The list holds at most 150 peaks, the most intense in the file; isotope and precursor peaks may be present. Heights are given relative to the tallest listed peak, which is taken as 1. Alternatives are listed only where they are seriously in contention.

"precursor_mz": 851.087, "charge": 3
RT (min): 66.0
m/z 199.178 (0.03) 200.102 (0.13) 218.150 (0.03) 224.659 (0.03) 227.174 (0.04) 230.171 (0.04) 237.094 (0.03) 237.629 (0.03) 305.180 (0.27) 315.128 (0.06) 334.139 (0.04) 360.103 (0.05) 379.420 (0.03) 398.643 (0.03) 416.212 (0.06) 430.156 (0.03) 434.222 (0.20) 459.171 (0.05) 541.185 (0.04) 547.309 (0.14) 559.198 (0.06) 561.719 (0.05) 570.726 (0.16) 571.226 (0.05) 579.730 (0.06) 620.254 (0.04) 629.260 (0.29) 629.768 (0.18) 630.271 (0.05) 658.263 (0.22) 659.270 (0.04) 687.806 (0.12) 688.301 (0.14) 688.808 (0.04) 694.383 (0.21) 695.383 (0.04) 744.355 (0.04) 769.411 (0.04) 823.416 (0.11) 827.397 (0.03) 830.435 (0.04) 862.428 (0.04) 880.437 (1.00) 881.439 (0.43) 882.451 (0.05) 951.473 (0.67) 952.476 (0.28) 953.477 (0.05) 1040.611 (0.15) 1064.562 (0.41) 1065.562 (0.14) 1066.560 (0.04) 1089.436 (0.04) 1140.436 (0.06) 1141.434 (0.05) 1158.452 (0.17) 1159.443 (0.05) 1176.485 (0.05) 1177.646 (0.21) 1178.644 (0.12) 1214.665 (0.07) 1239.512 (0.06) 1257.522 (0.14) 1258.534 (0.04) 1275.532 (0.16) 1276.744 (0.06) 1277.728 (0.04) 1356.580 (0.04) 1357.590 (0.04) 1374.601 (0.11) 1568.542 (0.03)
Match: AQDDEVGDGTTSVVLLAGEFLESAK 99%
Monoisotopic mass: 2550.2337 Da; Matched intensity: 74%; Protein: T-complex protein 1 subunit eta (TGGT1_297500, S7UKY6); Protein's organism: Toxoplasma gondii
Marked peaks: 880.437 y8, 951.473 y9, 881.439 y8 M+1, 1064.562 y10, 952.476 y9 M+1, 305.180 y3, 658.263 b6, 694.383 y6, 1177.646 y11, 434.222 y4, 1158.452 b12-H2O, 1275.532 b13, 547.309 y5, 1257.522 b13-H2O, 1065.562 y10 M+1, 200.102 b2, 1178.644 y11 M+1, 823.416 y7, 1374.601 b14, 559.198 b5, 416.212 y4-H2O, 315.128 b3, 360.103 internal DDE, 1176.485 b12, 630.271 a6, 459.171 internal DDEV, 953.477 y9 M+2, 1089.436 b11, 227.174 internal LL, 1357.590 b14-NH3, 695.383 y6 M+1, 862.428 y8-H2O, 541.185 b5-H2O, 1066.560 y10 M+2, 1258.534 b13-H2O M+1, 334.139 internal GEF, 1356.580 b14-H2O, 659.270 b6 M+1, 199.178 internal LL-CO, 218.150 y2, 430.156 b4

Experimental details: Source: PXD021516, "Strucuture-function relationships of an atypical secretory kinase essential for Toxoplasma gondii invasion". The origin of the sample is Toxoplasma gondii GT1. Enzyme: trypsin. The data come from Q Exactive Plus.